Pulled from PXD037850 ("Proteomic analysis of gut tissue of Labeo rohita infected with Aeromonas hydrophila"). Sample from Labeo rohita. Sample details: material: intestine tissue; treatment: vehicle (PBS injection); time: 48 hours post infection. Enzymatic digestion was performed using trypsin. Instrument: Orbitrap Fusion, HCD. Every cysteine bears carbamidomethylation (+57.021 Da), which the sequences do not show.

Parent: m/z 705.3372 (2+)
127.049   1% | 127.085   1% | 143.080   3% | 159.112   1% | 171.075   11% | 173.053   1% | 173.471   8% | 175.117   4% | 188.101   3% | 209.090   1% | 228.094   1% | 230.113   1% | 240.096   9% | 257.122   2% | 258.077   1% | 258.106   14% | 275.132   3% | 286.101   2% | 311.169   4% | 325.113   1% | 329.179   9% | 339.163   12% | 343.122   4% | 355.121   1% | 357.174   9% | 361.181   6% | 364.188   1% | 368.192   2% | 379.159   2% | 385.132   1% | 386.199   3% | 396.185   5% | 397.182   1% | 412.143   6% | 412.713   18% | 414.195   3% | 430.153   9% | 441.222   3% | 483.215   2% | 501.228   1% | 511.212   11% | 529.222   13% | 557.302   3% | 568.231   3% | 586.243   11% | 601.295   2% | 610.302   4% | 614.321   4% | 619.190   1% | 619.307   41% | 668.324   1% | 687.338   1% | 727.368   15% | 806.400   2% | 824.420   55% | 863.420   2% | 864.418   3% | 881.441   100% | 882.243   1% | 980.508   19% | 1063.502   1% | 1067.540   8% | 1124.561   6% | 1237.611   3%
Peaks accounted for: y9 = 881.441 | y8 = 824.420 | y13²⁺ = 619.307 | y10 = 980.508 | y8²⁺ = 412.713 | y7 = 727.368 | a3 = 258.106 | b6 = 529.222 | b7 = 586.243 | b6-H2O = 511.212 | int(P[Oxidation]G) = 171.075 | int(P[Oxidation]GSV) = 357.174 | b5 = 430.153 | y11 = 1067.540 | b5-H2O = 412.143 | y12 = 1124.561 | y3 = 361.181 | int(GPVG) = 311.169 | y13-H2O²⁺ = 610.302 | y1 = 175.117 | y6 = 614.321 | b4 = 343.122 | y13 = 1237.611 | b7-H2O = 568.231 | int(P[Oxidation]GSVG) = 414.195 | y9²⁺ = 441.222 | y5 = 557.302 | int(P[Oxidation]G-CO) = 143.080 | y9-NH3 = 864.418 | b3 = 286.101 | b2 = 173.053 | y7²⁺ = 364.188 | a6 = 501.228 | b4-H2O = 325.113
Candidates:
1. GDP[Oxidation]GSVGPP[Oxidation]GPVGER [good, 90%]
Modified residues: oxidation on P3 and oxidation on P9 | Chemical formula: C58H92N18O23 | Calculated mass: 1408.6583 Da | Precursor mass error: +1.1 ppm | Explained intensity: 83% | Cleavages seen: 11 of 14 | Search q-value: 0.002 | Precursor neutral mass: 1408.660 Da | Stretches of unproven order: G1-D2, P11-V12, G13-E14